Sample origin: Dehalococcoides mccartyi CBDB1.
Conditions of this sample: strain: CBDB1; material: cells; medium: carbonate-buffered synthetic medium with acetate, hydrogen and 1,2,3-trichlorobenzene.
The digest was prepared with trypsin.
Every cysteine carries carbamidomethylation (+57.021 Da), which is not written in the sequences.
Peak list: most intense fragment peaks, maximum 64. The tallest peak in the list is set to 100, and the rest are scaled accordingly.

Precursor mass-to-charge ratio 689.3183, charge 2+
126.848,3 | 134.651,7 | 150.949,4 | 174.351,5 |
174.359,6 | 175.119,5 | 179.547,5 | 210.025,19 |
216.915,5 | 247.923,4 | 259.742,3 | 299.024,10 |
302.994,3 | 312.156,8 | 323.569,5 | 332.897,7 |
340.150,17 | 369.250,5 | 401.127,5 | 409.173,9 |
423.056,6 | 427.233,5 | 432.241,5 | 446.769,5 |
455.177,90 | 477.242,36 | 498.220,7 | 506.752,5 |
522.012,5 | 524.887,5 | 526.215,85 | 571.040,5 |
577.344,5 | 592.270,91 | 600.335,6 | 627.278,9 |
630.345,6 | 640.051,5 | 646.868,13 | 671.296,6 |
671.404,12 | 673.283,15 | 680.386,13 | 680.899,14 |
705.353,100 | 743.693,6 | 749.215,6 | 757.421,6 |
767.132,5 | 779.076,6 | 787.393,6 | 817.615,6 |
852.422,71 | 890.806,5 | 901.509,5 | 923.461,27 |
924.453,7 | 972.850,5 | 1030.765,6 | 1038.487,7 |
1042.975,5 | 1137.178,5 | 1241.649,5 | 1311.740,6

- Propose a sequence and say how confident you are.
  [Gln->pyro-Glu]-QDLDAFIDSSQR, confident

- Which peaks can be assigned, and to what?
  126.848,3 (?) | 134.651,7 (?) | 150.949,4 (?) | 174.351,5 (?) |
174.359,6 (?) | 175.119,5 (y1) | 179.547,5 (?) | 210.025,19 (?) |
216.915,5 (?) | 247.923,4 (?) | 259.742,3 (?) | 299.024,10 (?) |
302.994,3 (?) | 312.156,8 (a3) | 323.569,5 (?) | 332.897,7 (?) |
340.150,17 (b3) | 369.250,5 (?) | 401.127,5 (?) | 409.173,9 (?) |
423.056,6 (?) | 427.233,5 (?) | 432.241,5 (?) | 446.769,5 (?) |
455.177,90 (b4) | 477.242,36 (y4) | 498.220,7 (a5) | 506.752,5 (?) |
522.012,5 (?) | 524.887,5 (?) | 526.215,85 (b5) | 571.040,5 (?) |
577.344,5 (?) | 592.270,91 (y5) | 600.335,6 (?) | 627.278,9 (?) |
630.345,6 (?) | 640.051,5 (?) | 646.868,13 (?) | 671.296,6 (?) |
671.404,12 (?) | 673.283,15 (b6) | 680.386,13 (?) | 680.899,14 (?) |
705.353,100 (y6) | 743.693,6 (?) | 749.215,6 (?) | 757.421,6 (?) |
767.132,5 (?) | 779.076,6 (?) | 787.393,6 (?) | 817.615,6 (?) |
852.422,71 (y7) | 890.806,5 (?) | 901.509,5 (?) | 923.461,27 (y8) |
924.453,7 (?) | 972.850,5 (?) | 1030.765,6 (?) | 1038.487,7 (y9) |
1042.975,5 (?) | 1137.178,5 (?) | 1241.649,5 (?) | 1311.740,6 (?)

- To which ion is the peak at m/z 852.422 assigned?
  m/z 852.422: y7, the last 7 residues (FIDSSQR), charge 1+.

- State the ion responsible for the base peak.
  m/z 705.353 is due to y6, that is, the last 6 residues (IDSSQR), charge 1+.

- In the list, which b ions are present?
  b3, b4, b5 and b6.